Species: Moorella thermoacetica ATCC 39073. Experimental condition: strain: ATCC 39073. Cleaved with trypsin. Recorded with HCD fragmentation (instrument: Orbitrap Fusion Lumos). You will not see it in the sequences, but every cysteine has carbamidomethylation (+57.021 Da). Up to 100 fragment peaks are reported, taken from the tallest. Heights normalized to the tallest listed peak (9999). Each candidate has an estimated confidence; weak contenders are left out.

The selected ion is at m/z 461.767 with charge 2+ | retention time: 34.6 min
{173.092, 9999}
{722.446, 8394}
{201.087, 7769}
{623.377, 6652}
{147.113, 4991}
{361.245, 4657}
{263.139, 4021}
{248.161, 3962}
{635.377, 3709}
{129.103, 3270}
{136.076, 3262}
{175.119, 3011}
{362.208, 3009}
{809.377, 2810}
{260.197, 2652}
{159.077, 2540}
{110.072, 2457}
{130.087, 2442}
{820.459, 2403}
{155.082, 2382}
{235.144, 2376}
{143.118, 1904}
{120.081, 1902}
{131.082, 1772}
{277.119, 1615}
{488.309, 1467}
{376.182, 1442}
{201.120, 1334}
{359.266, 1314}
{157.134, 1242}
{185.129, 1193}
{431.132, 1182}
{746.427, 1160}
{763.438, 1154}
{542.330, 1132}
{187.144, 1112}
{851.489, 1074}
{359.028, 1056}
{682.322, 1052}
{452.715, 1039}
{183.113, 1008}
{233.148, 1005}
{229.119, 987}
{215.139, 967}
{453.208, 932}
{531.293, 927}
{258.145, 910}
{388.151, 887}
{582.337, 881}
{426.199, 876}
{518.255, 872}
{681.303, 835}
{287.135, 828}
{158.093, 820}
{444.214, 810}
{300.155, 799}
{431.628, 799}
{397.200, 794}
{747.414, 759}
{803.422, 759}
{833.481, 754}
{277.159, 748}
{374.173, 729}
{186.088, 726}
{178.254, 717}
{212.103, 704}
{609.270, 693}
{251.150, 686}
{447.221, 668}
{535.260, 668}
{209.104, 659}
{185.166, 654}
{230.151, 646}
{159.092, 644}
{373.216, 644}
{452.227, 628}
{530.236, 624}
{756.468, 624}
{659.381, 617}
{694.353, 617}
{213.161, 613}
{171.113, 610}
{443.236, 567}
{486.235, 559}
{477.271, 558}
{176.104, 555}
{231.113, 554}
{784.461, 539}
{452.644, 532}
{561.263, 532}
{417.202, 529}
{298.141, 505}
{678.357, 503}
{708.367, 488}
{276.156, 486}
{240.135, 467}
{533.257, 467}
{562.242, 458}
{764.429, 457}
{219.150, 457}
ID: AEVYVLTK
P(correct): 0.99
Molecular formula: C43H71N9O13
Bond coverage: 6 of 7
Neutral mass: 921.519 Da
Termini: one end was not made by the enzyme
Peak assignments: 129.10 -> y1-H2O+, 130.09 -> y1-NH3+, 136.08 -> imm. Y, 147.11 -> y1+, 173.09 -> a2+, 201.09 -> b2+, 230.15 -> y2-H2O+, 248.16 -> y2+, 300.16 -> b3+, 361.25 -> y3+, 362.21 -> internal VYV, 477.27 -> internal YVLT, 623.38 -> y5+, 722.45 -> y6+, 833.48 -> y7-H2O+, 851.49 -> y7+